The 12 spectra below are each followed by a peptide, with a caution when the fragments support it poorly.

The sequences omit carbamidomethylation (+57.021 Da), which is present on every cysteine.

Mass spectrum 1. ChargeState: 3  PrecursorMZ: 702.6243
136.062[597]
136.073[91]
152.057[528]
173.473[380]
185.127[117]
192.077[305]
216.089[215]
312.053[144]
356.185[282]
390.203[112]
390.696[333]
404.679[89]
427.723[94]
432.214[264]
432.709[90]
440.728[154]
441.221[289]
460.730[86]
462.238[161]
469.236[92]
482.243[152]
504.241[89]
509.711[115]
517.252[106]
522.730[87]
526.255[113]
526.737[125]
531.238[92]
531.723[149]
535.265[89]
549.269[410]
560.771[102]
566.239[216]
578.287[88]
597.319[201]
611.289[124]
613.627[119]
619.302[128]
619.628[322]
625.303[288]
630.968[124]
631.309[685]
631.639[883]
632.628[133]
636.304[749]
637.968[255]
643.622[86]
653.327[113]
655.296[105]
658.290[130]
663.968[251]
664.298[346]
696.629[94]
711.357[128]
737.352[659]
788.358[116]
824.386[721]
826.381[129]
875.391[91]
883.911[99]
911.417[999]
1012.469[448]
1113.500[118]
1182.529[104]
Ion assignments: y1+ (185.127), b6-H2O++ (404.679), y4+ (462.238), y5+ (549.269), y6+ (636.304), parent-H2O+++ (696.629), y7+ (737.352), y8+ (824.386), y9+ (911.417), y10+ (1012.469), y12-H3PO4+ (1182.529)
What it could be:
#1 QIS(+79.97)R(+10.01)HNS(+79.97)TTSSTSSGGYR(+10.01) | 0.90
#2 QIS(+79.97)R(+10.01)HNST(+79.97)TSSTSSGGYR(+10.01) | 0.05
PTMs: phosphorylation on S3, a heavy SILAC label on R4, phosphorylation on S7 and a heavy SILAC label on R18
Share of listed intensity explained: 30%
Backbone bonds with an ion: 8 of 17
Source protein: Abl interactor 1 (ABI1, Q8IZP0)

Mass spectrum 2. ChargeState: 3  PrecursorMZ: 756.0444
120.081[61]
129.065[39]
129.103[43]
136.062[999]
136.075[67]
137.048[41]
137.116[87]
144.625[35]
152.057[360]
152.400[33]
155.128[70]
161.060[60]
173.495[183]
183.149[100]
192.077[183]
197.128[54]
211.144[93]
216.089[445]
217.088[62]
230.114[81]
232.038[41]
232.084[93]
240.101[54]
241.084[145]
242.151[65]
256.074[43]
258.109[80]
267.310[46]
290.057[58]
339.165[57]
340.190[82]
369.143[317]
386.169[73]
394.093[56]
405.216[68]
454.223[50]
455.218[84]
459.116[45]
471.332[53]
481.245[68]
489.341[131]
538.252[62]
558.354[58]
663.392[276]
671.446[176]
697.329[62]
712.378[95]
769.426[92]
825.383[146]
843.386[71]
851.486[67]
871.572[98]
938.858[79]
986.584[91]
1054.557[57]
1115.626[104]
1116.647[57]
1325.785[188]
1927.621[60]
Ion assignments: y1-H2O+ (137.116), y1+ (155.128), a2+ (230.114), b2-H2O+ (240.101), b2-NH3+ (241.084), b2+ (258.109), internal EPL (340.190), b3-NH3+ (369.143), b3+ (386.169), internal PLED (455.218), y4-H2O+ (471.332), b4-H2O+ (481.245), y4+ (489.341), y5-H3PO4+ (558.354), y12-H3PO4++ (663.392), y6-H3PO4+ (671.446), b6-NH3+ (697.329), y12++ (712.378), y6+ (769.426), b7-H2O+ (825.383), b7+ (843.386), y8-H3PO4+ (871.572), y9-H3PO4+ (986.584), y10-H3PO4+ (1115.626), y10-H3PO4+ 13C (1116.647), y12-H3PO4+ (1325.785)
What it could be:
#1 QEQINTEPLEDTVLS(+79.97)PTK(+8.01)K(+8.01) | 0.98
PTMs: phosphorylation on S15, a heavy SILAC label on K18 and a heavy SILAC label on K19
Share of listed intensity explained: 43%
Backbone bonds with an ion: 6 of 18
Source protein: DNA-directed RNA polymerase I subunit RPA34 (POLR1G, O15446)

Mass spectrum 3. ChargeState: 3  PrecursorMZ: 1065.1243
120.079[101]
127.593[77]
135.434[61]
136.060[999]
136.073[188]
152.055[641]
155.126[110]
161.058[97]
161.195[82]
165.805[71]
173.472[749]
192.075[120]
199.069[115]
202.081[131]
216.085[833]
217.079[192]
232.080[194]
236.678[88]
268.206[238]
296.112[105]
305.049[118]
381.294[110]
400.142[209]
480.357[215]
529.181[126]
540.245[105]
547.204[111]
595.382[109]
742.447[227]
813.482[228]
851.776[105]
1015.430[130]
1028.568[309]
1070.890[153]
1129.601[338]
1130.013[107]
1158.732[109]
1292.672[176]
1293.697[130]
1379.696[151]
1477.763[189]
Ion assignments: imm. F (120.079), imm. Y (136.073), y1+ (155.126), b2-H2O+ (199.069), b2+ (217.079), y2+ (268.206), y3+ (381.294), b4-H2O+ (400.142), y4+ (480.357), b5-H2O+ (529.181), b5+ (547.204), y5+ (595.382), y6+ (742.447), y7+ (813.482), y9+ (1028.568), y10+ (1129.601), y11+ (1292.672), y11+ 13C (1293.697), y12+ (1379.696)
What it could be:
#1 TDNSECISSHCGTTS(+79.97)PSYTNTAFDVLLK(+8.01) | 0.45
#2 TDNSECIS(+79.97)SHCGTTSPSYTNTAFDVLLK(+8.01) | 0.10
#3 TDNSECISS(+79.97)HCGTTSPSYTNTAFDVLLK(+8.01) | 0.10
#4 TDNSECISSHCGTT(+79.97)SPSYTNTAFDVLLK(+8.01) | 0.05

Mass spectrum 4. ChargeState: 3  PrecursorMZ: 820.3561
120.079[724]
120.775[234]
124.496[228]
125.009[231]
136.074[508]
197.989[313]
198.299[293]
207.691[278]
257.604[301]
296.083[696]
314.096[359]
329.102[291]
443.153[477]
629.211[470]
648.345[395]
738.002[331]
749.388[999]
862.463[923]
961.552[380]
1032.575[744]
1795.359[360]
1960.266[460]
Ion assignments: nothing assigned
What it could be: no confident match

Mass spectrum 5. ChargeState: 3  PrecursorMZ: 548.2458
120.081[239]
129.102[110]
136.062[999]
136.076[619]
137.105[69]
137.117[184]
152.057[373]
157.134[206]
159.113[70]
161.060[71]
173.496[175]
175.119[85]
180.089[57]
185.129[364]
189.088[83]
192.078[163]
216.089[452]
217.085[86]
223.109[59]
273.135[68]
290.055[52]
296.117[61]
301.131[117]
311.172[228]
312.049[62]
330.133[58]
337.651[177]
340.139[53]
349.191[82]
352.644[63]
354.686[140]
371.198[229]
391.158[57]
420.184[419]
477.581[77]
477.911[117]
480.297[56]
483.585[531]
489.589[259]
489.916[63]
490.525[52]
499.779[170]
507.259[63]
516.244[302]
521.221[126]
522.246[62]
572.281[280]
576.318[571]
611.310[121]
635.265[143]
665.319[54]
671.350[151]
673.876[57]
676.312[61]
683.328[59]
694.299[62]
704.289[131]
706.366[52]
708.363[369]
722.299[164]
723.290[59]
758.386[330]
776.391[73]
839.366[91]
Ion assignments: imm. Y (136.076), y1-H2O+ (137.117), a2+ (273.135), b2+ (301.131), b3-H2O+ (340.139), b6-H2O++ (352.644), y3+ (371.198), b4+ (521.221), y5+ (572.281), b5+ (635.265), y6+ (671.350), a6+ (694.299), b6-H2O+ (704.289), b6+ (722.299), b6+ 13C (723.290), y7+ (758.386)
What it could be:
#1 HYGYNSYSVSNSEK(+8.01) | 0.99
PTMs: a heavy SILAC label on K14
Share of listed intensity explained: 25%
Backbone bonds with an ion: 8 of 13
Source protein: Cathepsin B (CTSB, P07858)

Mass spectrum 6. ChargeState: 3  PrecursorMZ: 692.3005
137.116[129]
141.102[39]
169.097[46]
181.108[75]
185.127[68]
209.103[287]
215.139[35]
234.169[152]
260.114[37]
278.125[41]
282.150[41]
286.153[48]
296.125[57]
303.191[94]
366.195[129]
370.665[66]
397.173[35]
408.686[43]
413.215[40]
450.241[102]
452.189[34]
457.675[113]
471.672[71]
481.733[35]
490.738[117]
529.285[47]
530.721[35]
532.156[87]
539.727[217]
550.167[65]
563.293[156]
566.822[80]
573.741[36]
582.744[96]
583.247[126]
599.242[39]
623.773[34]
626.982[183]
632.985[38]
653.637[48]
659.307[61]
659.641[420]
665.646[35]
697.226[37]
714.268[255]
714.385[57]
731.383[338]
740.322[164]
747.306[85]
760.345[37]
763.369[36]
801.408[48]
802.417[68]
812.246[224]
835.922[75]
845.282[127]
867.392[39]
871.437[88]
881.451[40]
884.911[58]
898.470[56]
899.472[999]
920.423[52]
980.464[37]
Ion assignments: internal PA-CO (141.102), internal PA (169.097), a2+ (181.108), y1+ (185.127), b2+ (209.103), internal PK(+8.01) (234.169), b3-H3PO4+ (278.125), y5++ (282.150), y7++ (366.195), y9++ (450.241), b5-H3PO4+ (452.189), b9-H3PO4++ (471.672), b5-H2O+ (532.156), b10-H3PO4++ (539.727), b5+ (550.167), y5+ (563.293), y11++ (566.822), b12-H3PO4++ (623.773), parent-H3PO4+++ (659.641), y14-H3PO4++ (714.385), y7+ (731.383), y14++ (763.369), y16-H3PO4++ (801.408), y8+ (802.417), b8-H3PO4+ (845.282), y17-H3PO4++ (884.911), y9+ (899.472), y18-H3PO4++ (920.423)
What it could be:
#1 HAS(+79.97)SSPES(+79.97)PK(+8.01)PAPAPGSHR(+10.01) | 0.60
#2 HASSS(+79.97)PES(+79.97)PK(+8.01)PAPAPGSHR(+10.01) | 0.30
#3 HASS(+79.97)SPES(+79.97)PK(+8.01)PAPAPGSHR(+10.01) | 0.05
Source protein: Serine/arginine repetitive matrix protein 2 (SRRM2, Q9UQ35)

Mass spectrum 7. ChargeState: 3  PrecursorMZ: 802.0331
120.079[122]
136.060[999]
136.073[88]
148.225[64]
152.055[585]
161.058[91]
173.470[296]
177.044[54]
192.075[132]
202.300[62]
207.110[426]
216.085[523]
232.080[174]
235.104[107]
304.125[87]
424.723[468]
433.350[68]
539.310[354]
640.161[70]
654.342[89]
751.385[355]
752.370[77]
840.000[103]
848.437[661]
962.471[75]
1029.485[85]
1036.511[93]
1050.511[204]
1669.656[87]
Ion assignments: nothing assigned
What it could be: none found

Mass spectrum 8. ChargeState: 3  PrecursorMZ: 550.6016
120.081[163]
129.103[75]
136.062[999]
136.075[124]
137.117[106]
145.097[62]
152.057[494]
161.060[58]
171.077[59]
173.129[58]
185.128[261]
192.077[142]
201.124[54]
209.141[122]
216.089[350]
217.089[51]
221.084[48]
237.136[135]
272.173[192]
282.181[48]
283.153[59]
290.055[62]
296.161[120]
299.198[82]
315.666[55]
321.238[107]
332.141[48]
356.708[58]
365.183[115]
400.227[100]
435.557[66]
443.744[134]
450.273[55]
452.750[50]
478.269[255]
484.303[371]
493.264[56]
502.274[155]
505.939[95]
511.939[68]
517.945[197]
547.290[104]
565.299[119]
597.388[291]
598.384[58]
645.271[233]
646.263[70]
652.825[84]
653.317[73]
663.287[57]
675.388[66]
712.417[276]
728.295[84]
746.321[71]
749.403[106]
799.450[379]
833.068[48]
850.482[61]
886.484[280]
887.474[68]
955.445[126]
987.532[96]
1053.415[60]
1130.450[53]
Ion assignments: imm. Y (136.075), internal LS-CO (173.129), y1+ (185.128), internal LS (201.124), b5-H3PO4++ (283.153), b2+ (296.161), y4++ (299.198), y2+ (321.238), b5++ (332.141), y5++ (356.708), b3-H3PO4+ (365.183), y6++ (400.227), y7++ (443.744), b4-H3PO4+ (478.269), y3+ (484.303), parent-H3PO4+++ (517.945), b5-H3PO4+ (565.299), y4+ (597.388), y4+ 13C (598.384), b5-H2O+ (645.271), b5+ (663.287), y5+ (712.417), b6-H2O+ (746.321), y6+ (799.450), y7+ (886.484), y7+ 13C (887.474), b9-H3PO4+ (955.445), y8+ (987.532), b9+ (1053.415)
What it could be:
#1 R(+10.01)ES(+79.97)LSTSSDLYK(+8.01)R(+10.01) | 0.98
PTMs: a heavy SILAC label on R1, phosphorylation on S3, a heavy SILAC label on K12 and a heavy SILAC label on R13
Share of listed intensity explained: 49%
Backbone bonds with an ion: 9 of 12
Source protein: Pumilio homolog 2 (PUM2, Q8TB72)

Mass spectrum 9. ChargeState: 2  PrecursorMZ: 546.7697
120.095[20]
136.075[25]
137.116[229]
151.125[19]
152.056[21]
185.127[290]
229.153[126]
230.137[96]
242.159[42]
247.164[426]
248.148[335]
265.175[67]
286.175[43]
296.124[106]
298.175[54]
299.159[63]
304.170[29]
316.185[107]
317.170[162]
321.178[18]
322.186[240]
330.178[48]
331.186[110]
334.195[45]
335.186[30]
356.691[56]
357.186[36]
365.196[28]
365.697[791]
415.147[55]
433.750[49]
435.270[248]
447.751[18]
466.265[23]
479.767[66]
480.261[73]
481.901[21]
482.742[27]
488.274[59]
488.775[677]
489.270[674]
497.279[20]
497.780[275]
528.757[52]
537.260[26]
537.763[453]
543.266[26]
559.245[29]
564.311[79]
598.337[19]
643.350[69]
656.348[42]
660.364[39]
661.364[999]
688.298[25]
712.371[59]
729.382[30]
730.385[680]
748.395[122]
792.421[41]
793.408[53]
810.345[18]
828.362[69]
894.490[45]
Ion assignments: y1+ (185.127), b2-H2O+ (247.164), b2-NH3+ (248.148), b2+ (265.175), y2-H2O+ (304.170), y2+ (322.186), y5++ (331.186), b3-H3PO4+ (334.195), y6-H3PO4++ (365.697), b3-NH3+ (415.147), y7-H3PO4++ (433.750), y3+ (435.270), y7++ (482.742), parent-H3PO4++ (497.780), parent-H2O++ (537.763), y4+ (564.311), y5-H2O+ (643.350), y5+ (661.364), y6-H3PO4+ (730.385), y6-H2O+ (810.345), y6+ (828.362)
What it could be:
#1 QK(+8.01)S(+79.97)PEIHR(+10.01) | 0.99
PTMs: a heavy SILAC label on K2, phosphorylation on S3 and a heavy SILAC label on R8
Share of listed intensity explained: 60%
Backbone bonds with an ion: 7 of 7
Source protein: Bcl-2-associated transcription factor 1 (BCLAF1, Q9NYF8)

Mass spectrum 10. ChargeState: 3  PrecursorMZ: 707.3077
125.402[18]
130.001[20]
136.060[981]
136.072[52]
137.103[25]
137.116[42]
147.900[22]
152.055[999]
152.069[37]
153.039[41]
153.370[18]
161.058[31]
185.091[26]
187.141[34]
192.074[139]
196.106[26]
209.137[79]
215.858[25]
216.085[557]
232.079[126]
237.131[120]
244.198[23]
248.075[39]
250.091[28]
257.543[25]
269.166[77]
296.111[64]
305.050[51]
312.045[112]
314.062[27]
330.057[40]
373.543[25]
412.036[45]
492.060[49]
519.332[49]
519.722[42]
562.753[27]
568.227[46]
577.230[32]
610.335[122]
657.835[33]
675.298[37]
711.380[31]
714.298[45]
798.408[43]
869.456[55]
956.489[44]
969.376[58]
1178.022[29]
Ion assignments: nothing assigned
What it could be: unknown

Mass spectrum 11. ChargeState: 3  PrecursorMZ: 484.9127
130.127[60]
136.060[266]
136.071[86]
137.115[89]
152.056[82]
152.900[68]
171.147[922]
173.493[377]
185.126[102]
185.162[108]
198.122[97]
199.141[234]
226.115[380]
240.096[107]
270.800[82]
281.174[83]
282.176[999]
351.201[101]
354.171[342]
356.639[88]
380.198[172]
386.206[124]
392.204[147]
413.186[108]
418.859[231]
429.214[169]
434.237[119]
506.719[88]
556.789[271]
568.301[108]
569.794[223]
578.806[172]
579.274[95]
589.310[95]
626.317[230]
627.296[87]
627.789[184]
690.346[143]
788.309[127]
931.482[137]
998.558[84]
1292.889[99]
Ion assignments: a2+ (171.147), y1+ (185.126), internal PQ-CO (198.122), b2+ (199.141), internal PQ (226.115), y2+ (282.176), y3-H3PO4+ (351.201), internal PQQ (354.171), y10+++ (418.859), y8-NH3++ (506.719), internal PQQIT (568.301), y10-H3PO4++ (578.806), y9++ (579.274), y5-H3PO4+ (589.310), y10++ (627.789), y6-H3PO4+ (690.346), y6+ (788.309), y8-H3PO4+ (931.482)
What it could be:
#1 VVPQQITHTS(+79.97)PR(+10.01) | 0.98
PTMs: phosphorylation on S10 and a heavy SILAC label on R12
Share of listed intensity explained: 58%
Backbone bonds with an ion: 5 of 11
Source protein: Histone deacetylase complex subunit SAP130 (SAP130, Q9H0E3)

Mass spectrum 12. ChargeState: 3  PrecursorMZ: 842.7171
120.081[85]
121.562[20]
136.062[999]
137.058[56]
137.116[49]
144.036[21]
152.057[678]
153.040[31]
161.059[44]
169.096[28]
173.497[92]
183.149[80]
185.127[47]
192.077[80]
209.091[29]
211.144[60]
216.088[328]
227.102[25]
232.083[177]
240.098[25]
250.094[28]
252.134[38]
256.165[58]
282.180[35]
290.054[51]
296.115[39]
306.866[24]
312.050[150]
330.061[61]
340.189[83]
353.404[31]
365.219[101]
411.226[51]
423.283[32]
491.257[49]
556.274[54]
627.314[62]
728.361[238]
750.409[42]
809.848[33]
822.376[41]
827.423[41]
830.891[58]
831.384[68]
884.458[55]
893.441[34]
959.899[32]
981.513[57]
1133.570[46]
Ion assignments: nothing assigned
What it could be: no reliable match

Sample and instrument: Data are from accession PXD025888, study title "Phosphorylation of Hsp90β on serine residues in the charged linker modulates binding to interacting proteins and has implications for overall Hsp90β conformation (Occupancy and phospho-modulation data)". Sample origin: Homo sapiens. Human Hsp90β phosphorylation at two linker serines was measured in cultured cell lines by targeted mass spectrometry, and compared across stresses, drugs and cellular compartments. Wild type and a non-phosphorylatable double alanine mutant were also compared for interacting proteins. The spectra were recorded on Orbitrap Fusion.